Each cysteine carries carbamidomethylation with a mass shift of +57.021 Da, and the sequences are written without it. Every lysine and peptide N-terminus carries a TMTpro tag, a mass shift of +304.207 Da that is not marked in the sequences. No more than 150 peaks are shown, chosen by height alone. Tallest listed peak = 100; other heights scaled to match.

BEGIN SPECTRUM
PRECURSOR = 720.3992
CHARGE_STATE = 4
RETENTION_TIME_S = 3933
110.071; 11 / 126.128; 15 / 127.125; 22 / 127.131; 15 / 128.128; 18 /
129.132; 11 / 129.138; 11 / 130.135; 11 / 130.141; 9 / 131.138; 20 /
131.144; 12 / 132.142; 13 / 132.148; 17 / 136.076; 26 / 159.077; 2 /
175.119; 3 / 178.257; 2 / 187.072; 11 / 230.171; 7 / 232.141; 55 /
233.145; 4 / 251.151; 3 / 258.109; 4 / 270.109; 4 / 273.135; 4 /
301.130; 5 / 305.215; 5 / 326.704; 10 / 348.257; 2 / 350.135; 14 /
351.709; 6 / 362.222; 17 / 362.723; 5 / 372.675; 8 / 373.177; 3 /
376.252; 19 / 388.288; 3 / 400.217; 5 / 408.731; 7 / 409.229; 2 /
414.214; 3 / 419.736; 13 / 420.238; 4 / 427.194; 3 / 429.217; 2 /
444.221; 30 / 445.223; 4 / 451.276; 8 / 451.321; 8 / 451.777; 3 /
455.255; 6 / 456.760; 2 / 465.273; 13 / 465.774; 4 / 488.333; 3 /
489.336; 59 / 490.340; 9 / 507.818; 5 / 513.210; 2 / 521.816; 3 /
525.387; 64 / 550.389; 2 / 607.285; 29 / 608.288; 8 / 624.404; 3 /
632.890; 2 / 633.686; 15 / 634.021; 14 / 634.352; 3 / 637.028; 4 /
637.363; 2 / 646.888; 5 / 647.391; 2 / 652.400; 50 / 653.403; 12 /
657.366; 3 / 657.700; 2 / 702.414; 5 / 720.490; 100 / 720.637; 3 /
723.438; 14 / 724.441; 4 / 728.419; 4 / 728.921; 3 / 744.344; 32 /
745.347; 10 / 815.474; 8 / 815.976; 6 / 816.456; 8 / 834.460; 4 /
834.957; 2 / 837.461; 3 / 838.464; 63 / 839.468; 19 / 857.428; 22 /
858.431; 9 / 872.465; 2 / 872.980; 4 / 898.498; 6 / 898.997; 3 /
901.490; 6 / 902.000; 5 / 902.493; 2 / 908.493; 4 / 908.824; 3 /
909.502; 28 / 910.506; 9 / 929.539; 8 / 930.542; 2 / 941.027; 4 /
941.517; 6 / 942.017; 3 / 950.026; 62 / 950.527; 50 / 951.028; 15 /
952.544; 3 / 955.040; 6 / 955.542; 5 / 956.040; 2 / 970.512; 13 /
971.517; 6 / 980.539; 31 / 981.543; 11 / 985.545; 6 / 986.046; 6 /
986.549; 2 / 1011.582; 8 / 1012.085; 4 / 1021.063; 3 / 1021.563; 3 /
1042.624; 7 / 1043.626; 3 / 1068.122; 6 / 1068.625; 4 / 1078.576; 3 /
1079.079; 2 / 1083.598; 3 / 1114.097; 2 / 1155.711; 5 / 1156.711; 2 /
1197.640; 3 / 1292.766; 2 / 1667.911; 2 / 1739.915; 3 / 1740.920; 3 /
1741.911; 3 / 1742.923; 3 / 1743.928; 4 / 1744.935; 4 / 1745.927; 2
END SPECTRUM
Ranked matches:
* ALYADAAPGDKNLLLHYPDGR [very strong]
Mods: only the fixed ones
Formula: C118[13C]14H206N30[15N]4O37
Protein: Isoform 2 of Sarcalumenin (Srl, Q7TQ48-1)
Position in protein: 54-74
Protein's organism: Mus musculus
Precursor neutral mass: 2877.568 Da
Residues whose order the peaks leave open: P8-D10, P18-D19
Explained peaks:
m/z 175.119: y1 +R
m/z 232.141: y2 +G
m/z 444.221: y4 +PD
m/z 607.285: y5 +Y
m/z 744.344: y6 +H
m/z 372.675: y6^2
m/z 857.428: y7 +L
m/z 429.217: y7^2
m/z 970.512: y8 +L
m/z 1083.598: y9 +L
m/z 1197.640: y10 +N
m/z 815.474: y11^2 +K
m/z 950.026: y14^2 +PGD
m/z 633.686: y14^3
m/z 985.545: y15^2 +A
m/z 657.366: y15^3
m/z 1021.063: y16^2 +A
m/z 1078.576: y17^2 +D
m/z 1114.097: y18^2 +A
m/z 376.252: b1 +A
m/z 489.336: b2 +L
m/z 652.400: b3 +Y
m/z 723.438: b4 +A
m/z 838.464: b5 +D
m/z 909.502: b6 +A
m/z 980.539: b7 +A
m/z 898.498: b12^2
m/z 955.040: b13^2 +L
m/z 1011.582: b14^2 +L
m/z 1068.122: b15^2 +L
m/z 427.194: y4-NH3
m/z 941.027: y14-H2O^2
m/z 941.517: y14-NH3^2
m/z 348.257: a1
m/z 624.404: a3
m/z 952.544: a7
m/z 159.077: int. AD-CO
m/z 187.072: int. AD
m/z 251.151: int. LH
m/z 258.109: int. ADA
m/z 270.109: int. PGD
m/z 273.135: int. HY-CO
m/z 301.130: int. HY
m/z 350.135: int. YAD
m/z 414.214: int. LHY
m/z 513.210: int. HYPD
m/z 702.414: int. PGDK
m/z 816.456: int. PGDKN
m/z 929.539: int. PGDKNL
m/z 110.071: immonium H
m/z 136.076: immonium Y
m/z 305.215: whole tag
m/z 126.128: tag reporter
m/z 127.125: tag reporter
m/z 127.131: tag reporter
m/z 128.128: tag reporter
m/z 129.132: tag reporter
m/z 129.138: tag reporter
m/z 130.135: tag reporter
m/z 130.141: tag reporter
m/z 131.138: tag reporter
m/z 131.144: tag reporter
m/z 132.142: tag reporter
m/z 132.148: tag reporter
m/z 233.145: y2 iso1
m/z 373.177: y6^2 iso1
m/z 445.223: y4 iso1
m/z 490.340: b2 iso1
m/z 608.288: y5 iso1
m/z 634.021: y14^3 iso1
m/z 634.352: y14^3 iso2
m/z 653.403: b3 iso1
m/z 657.700: y15^3 iso1
m/z 724.441: b4 iso1
m/z 745.347: y6 iso1
m/z 815.976: y11^2 iso1
m/z 839.468: b5 iso1
m/z 858.431: y7 iso1
m/z 898.997: b12^2 iso1
m/z 910.506: b6 iso1
m/z 930.542: int. PGDKNL iso1
m/z 942.017: y14-NH3^2 iso1
m/z 950.527: y14^2 iso1
m/z 951.028: y14^2 iso2
m/z 955.542: b13^2 iso1
m/z 956.040: b13^2 iso2
m/z 971.517: y8 iso1
m/z 981.543: b7 iso1
m/z 986.046: y15^2 iso1
m/z 986.549: y15^2 iso2
m/z 1012.085: b14^2 iso1
m/z 1021.563: y16^2 iso1
m/z 1068.625: b15^2 iso1
m/z 1079.079: y17^2 iso1

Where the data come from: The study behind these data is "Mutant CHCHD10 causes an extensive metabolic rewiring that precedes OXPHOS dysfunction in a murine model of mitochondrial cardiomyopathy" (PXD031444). Species of origin: Mus musculus. Digestion was done with trypsin. The mass spectrometer used was Orbitrap Fusion Lumos, with HCD as the fragmentation method.